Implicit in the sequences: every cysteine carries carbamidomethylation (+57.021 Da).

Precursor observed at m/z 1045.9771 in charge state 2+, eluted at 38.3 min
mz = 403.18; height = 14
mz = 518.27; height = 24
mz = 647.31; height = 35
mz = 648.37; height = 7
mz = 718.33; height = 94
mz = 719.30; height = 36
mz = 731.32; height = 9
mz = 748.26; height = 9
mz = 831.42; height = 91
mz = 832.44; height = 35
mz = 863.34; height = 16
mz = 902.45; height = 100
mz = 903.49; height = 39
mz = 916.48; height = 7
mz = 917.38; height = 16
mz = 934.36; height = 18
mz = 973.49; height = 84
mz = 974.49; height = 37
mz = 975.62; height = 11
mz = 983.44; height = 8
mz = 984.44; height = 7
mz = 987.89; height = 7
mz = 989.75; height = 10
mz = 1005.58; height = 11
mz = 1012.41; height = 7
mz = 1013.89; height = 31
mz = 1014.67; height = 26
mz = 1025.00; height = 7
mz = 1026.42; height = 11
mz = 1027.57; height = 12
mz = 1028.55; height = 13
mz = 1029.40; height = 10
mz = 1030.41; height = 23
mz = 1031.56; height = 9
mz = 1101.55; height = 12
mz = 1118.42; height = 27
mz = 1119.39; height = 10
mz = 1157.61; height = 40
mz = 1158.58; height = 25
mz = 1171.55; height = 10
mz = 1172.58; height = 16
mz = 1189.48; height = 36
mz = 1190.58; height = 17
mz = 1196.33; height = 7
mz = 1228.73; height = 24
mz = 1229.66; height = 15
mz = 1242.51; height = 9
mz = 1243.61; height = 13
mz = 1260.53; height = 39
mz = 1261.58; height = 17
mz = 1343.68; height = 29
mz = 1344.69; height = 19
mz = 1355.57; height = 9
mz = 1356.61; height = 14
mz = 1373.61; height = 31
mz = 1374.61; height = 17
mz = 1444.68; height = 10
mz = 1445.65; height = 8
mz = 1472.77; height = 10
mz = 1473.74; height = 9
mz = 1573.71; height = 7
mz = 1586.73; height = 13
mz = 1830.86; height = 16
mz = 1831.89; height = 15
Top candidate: LM(ox)DENEDAIAAALAEDLDR
Confidence: secure
Modifications: oxidation on M2
Monoisotopic mass: 2089.9474 Da
Error: -3.7 ppm
Backbone bonds with an ion: 14 of 18
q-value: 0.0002
Neutral mass: 2089.940 Da
Matched peaks:
mz,ion
902.45,y_8
718.33,y_6
831.42,y_7
973.49,y_9
1157.61,y_11
903.49,y_8 M+1
1260.53,b_12
974.49,y_9 M+1
1189.48,b_11
719.30,y_6 M+1
832.44,y_7 M+1
647.31,y_5
1373.61,b_13
1343.68,y_13
1118.42,b_10
1158.58,y_11 M+1
1228.73,y_12
518.27,y_4
1030.41,b_9-17
1344.69,y_13 M+1
934.36,b_8
1374.61,b_13 M+1
1190.58,b_11 M+1
1261.58,b_12 M+1
917.38,b_8-17
863.34,b_7
1830.86,y_17
1229.66,y_12 M+1
1831.89,y_17 M+1
403.18,y_3
1356.61,b_13-17
1243.61,b_12-17
1586.73,y_15
1027.57,y_10-17
1026.42,y_10-18
1171.55,b_11-18
1472.77,y_14
989.75,y_18(2+)
1444.68,b_14
1119.39,b_10 M+1
1031.56,b_9-17 M+1
1242.51,b_12-18
1473.74,y_14 M+1
748.26,b_6
1355.57,b_13-18
731.32,b_6-17
1445.65,b_14 M+1
1573.71,b_15
648.37,y_5 M+1

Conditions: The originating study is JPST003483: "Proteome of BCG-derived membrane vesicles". This one is from Mycobacterium tuberculosis variant bovis BCG. Conditions of this sample: strain: BCG; material: membrane vesicles; extract: SDS-PAGE in-gel tryptic digest. The digesting enzyme was trypsin. The instrument was LTQ Orbitrap Velos Pro. Fragment masses are of low resolution, good to about 0.5 m/z.